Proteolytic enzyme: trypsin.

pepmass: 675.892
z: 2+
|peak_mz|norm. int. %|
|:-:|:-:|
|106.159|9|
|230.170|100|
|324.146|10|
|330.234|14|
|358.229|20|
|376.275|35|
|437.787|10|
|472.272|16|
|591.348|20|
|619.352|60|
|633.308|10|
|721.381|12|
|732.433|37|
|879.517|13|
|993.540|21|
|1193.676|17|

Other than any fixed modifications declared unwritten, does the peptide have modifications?
Modified: yes (a TMT 6/10/11-plex tag on the N-terminus and a TMT 6/10/11-plex tag on K7).

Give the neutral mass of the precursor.
M = (m/z − 1.00728) × 2 = 1349.769 Da.

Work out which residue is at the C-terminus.
Lysine, K.

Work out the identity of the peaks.
- 376.28: y1
- 879.52: y5
- 993.54: y6
- 358.23: b1
- 472.27: b2
- 619.35: b3
- 732.43: b4
- 330.23: a1
- 591.35: a3
- 230.17: tag ion

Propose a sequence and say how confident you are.
(tmt)-QNFINEK(tmt), secure

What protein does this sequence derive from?
Bone morphogenetic protein receptor type-2 (BMPR2, Q13873), residues 238 to 244.